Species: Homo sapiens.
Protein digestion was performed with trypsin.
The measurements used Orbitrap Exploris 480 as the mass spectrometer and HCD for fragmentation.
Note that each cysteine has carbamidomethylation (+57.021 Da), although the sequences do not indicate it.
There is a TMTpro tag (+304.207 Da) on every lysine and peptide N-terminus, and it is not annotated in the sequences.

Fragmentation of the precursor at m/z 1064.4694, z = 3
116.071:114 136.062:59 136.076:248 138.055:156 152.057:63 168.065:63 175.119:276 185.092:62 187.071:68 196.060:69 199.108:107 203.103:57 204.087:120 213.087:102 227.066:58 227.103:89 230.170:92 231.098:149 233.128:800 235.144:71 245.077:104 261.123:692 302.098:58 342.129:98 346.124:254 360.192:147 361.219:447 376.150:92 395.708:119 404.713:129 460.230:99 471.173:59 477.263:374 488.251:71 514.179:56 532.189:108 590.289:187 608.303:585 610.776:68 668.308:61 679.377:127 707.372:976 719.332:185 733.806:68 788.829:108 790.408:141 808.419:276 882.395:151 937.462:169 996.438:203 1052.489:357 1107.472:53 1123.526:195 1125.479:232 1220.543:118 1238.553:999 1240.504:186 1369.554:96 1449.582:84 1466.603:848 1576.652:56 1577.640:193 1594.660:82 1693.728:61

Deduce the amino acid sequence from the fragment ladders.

The precursor, m/z 1064.4694 with charge state 3+, has neutral mass 3190.386 Da.

y ions, from the C-terminus, starting at water plus a proton (19.018):
y1 175.119: +156.101 = R
y3 361.219: +186.100 = a gap that may be S + V (this step gives no order)
y5 590.289: +229.070 = a gap that may be D + N (this step gives no order)
y6 719.332: +129.043 = E
y7 882.395: +163.063 = Y
y8 996.438: +114.043 = N
y9 1125.479: +129.041 = E
y10 1240.504: +115.025 = D
y11 1369.554: +129.050 = E
y12 1466.603: +97.049 = P
y13 1594.660: +128.057 = Q
y14 1693.728: +99.068 = V
What is left from the last y ion to MH+: 1497.67 = a gap (residues unknown)

b series, reading in from the N-terminus, initial value a proton (1.007):
b2 477.263: +476.256 = a gap that may be D + G, after taking off the terminal +304.21 (this step gives no order)
b3 608.303: +131.040 = M
b4 707.372: +99.069 = V
b5 808.419: +101.047 = T
b6 937.462: +129.043 = E
b7 1052.489: +115.027 = D
b8 1123.526: +71.037 = A
b9 1238.553: +115.027 = D

Across the two ladders, b 1238.553 to the complement of y 1693.728: 260.12 = a gap that may be L/I + M(+15.99), or P + Y (this step gives no order)

Together the steps give <476.256>MVTEDAD<260.12>VQPEDENYE<229.070><186.100>R, with each open stretch written as its mass.

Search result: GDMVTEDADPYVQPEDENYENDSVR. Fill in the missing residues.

- [+304.2071]-GD: calculated 476.256, observed 476.256
- PY: calculated 260.116, observed 260.12
- ND: calculated 229.070, observed 229.070
- SV: calculated 186.100, observed 186.100
The peptide's calculated mass is 3190.385 Da.

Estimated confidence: secure, 99%
Peak annotations:
  1238.553 b9
  707.372 b4
  1466.603 y12
  233.128 int(PY-CO)
  261.123 int(PY)
  608.303 b3
  361.219 y3
  477.263 b2
  1052.489 b7
  808.419 b5
  175.119 y1
  346.124 int(TED)
  136.076 Y immonium
  1125.479 y9
  996.438 y8
  1123.526 b8
  1577.640 y13-NH3
  590.289 y5
  1240.504 y10
  719.332 y6
  937.462 b6
  882.395 y7
  231.098 int(TE)
  360.192 int(PYV)
  790.408 b5-H2O
  679.377 a4
  1220.543 b9-H2O
  788.829 y13-H2O++
  199.108 int(PE-CO)
  245.077 int(ED)
  213.087 int(DP)
  342.129 int(PED)
  1369.554 y11
  376.150 int(DPY)
  227.103 int(PE)
  1449.582 y12-NH3
  1594.660 y13
  488.251 int(PYVQ)
  187.071 int(DA)
  733.806 y12++
  185.092 int(DP-CO)
  1693.728 y14
  471.173 int(PEDE)
  302.098 int(DAD)
  227.066 int(ED-H2O)
  203.103 int(TE-CO)
  1576.652 y13-H2O
  1107.472 y9-H2O